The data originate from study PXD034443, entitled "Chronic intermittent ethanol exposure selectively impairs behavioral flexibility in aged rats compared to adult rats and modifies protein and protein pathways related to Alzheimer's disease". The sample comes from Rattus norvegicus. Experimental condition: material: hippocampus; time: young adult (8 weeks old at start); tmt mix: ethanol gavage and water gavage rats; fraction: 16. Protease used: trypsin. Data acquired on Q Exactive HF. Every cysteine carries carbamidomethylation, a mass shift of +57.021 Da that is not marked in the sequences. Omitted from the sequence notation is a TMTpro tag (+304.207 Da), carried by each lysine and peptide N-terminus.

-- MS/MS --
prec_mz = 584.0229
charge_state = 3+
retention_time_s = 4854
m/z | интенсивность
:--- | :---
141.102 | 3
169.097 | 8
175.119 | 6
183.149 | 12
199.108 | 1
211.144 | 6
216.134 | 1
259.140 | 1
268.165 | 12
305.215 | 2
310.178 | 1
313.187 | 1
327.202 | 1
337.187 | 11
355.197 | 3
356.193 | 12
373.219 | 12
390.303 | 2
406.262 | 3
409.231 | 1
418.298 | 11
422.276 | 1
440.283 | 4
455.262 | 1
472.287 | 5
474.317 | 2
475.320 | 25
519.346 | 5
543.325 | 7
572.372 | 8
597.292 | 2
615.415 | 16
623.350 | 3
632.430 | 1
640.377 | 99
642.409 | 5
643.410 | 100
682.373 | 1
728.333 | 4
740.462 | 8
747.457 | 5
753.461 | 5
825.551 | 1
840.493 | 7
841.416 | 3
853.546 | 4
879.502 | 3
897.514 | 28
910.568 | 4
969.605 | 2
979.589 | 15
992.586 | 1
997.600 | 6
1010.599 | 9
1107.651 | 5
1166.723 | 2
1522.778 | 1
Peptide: LGPAPLGSLPAVPTR, firm, 99%
Chemical formula: C74[13C]7H137N19[15N]2O21; Calculated mass: 1749.0473 Da; Matched intensity: 89%; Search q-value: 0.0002; Neutral mass: 1749.047 Da; Order not fixed by the main ion series: P13-T14
Peak identities:
  175.12 y1
  373.22 y3
  472.29 y4
  543.33 y5
  640.38 y6
  753.46 y7
  840.49 y8
  897.51 y9
  1010.60 y10
  1107.65 y11
  418.30 b1
  475.32 b2
  572.37 b3
  643.41 b4
  740.46 b5
  853.55 b6
  910.57 b7
  997.60 b8
  259.14 y2-NH3
  356.19 y3-NH3
  455.26 y4-NH3
  623.35 y6-NH3
  879.50 y9-H2O
  992.59 y10-H2O
  979.59 b8-H2O
  390.30 a1
  615.42 a4
  825.55 a6
  969.61 a8
  141.10 internal PA-CO
  169.10 internal PA
  183.15 internal PL-CO
  199.11 internal PT
  211.14 internal PL
  268.17 internal PLG
  355.20 internal PLGS
  305.22 tag ion